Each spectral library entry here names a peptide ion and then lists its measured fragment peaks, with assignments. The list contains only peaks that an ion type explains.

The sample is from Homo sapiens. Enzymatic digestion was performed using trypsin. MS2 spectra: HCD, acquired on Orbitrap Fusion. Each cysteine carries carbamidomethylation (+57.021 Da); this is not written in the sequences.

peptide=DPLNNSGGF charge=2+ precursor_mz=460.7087
(120.081;1000) <imm F> | (166.086;770) <y1> | (223.108;266) <y2> | (440.214;112) <b4> |
(554.257;92) <b5> | (213.087;89) <b2> | (325.186;87) <int(PLN)> | (183.149;85) <int(PL-28)> |
(326.171;79) <b3> | (185.092;70) <a2> | (229.093;56) <int(NN)> | (738.308;55) <b8-17> |
(308.161;54) <b3-18> | (211.145;48) <int(PL)> | (623.284;45) <b6-18> | (422.205;38) <b4-18> |
(624.267;37) <b6-17> | (439.232;24) <int(PLNN)> | (537.234;23) <b5-17> | (184.071;20) <int(NS-18)> |
(698.313;17) <b7> | (298.114;17) <int(NNS-18)> | (316.126;17) <int(NNS)> | (755.334;17) <b8> |
(681.286;16) <b7-17> | (228.132;15) <int(LN)> | (202.082;15) <int(NS)>
Probability correct: 0.99